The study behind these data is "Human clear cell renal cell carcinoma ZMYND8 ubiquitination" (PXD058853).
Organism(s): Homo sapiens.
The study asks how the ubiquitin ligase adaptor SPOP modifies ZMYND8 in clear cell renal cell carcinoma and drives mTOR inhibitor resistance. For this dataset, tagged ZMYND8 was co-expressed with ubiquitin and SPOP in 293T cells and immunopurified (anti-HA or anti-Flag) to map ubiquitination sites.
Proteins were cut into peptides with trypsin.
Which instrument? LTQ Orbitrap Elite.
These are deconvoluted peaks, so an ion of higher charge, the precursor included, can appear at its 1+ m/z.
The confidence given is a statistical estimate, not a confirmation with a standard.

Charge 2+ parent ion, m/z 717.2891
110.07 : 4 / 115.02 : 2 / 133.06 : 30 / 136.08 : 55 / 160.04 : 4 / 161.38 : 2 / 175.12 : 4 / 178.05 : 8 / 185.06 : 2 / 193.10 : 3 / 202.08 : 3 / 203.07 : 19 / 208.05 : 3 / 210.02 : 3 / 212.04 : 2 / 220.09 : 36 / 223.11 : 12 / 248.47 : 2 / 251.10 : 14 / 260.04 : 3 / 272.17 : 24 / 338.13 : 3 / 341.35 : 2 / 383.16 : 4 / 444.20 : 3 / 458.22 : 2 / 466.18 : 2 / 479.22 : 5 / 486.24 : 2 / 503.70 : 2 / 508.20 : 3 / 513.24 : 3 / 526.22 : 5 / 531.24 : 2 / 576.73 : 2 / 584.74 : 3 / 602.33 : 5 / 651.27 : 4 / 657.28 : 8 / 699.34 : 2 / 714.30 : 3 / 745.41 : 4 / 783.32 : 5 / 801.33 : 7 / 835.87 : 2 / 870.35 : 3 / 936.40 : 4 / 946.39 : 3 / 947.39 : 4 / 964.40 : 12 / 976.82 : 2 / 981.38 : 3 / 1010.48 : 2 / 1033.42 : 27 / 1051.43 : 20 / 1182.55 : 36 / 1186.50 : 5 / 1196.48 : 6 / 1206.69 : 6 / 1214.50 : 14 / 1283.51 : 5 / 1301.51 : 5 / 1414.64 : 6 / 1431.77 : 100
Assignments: 133.06: y1 +N, 220.09: y2 +S, 383.16: y3 +Y, 657.28: b6, 714.30: b7 +G, 801.33: b8 +S, 964.40: b9 +Y, 1051.43: b10 +S, 526.22: b10++, 1214.50: b11 +Y, 1301.51: b12 +S, 651.27: b12++, 202.08: y2-H2O, 203.07: y2-NH3, 783.32: b8-H2O, 946.39: b9-H2O, 1033.42: b10-H2O, 1196.48: b11-H2O, 1283.51: b12-H2O, 193.10: a2, 936.40: a9, 1186.50: a11, 223.11: int. SY-CO, 251.10: int. SY, 338.13: int. SYS, 110.07: immonium H, 136.08: immonium Y
Best hit: GYNHGQGSYSYSN - 99%
Modified residues: none; Calculated monoisotopic mass: 1432.5644 Da; Protein match: Interleukin enhancer-binding factor 3 (ILF3, Q12906); Termini: one end was not made by the enzyme